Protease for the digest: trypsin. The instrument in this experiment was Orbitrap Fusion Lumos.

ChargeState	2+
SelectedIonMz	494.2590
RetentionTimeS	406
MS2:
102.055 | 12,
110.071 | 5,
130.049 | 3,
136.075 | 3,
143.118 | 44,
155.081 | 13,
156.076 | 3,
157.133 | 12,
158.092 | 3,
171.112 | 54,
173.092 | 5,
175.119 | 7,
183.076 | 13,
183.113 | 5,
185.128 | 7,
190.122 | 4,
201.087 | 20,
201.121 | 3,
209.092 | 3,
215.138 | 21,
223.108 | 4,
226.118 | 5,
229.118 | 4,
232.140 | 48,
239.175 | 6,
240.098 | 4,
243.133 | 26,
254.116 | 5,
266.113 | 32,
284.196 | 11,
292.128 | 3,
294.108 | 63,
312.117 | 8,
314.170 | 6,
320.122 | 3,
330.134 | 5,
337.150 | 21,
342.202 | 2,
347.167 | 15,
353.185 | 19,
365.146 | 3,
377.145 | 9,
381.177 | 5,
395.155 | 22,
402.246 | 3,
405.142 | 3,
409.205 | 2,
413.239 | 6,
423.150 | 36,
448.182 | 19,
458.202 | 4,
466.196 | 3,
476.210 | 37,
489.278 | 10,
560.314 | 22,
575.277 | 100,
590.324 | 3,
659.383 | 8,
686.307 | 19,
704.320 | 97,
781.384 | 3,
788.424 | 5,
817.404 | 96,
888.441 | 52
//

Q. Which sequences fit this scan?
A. VALEVEDGR (near certain, 99%)

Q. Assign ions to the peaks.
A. 175.119 y1, 232.140 y2, 347.167 y3, 476.210 y4, 575.277 y5, 704.320 y6, 817.404 y7, 409.205 y7²⁺, 888.441 y8, 171.112 b2, 284.196 b3, 413.239 b4, 158.092 y1-NH3, 458.202 y4-H2O, 686.307 y6-H2O, 143.118 a2, 157.133 int(AL-CO), 185.128 int(AL), 201.121 int(EV-CO), 215.138 int(LE-CO), 229.118 int(EV), 243.133 int(LE), 314.170 int(ALE), 342.202 int(LEV), 102.055 Imm-E

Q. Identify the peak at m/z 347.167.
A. Peak at m/z 347.167, assigned y3: the last 3 residues (DGR), charge 1+.

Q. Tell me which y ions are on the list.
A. y1, y2, y3, y4, y5, y6, y7 and y8.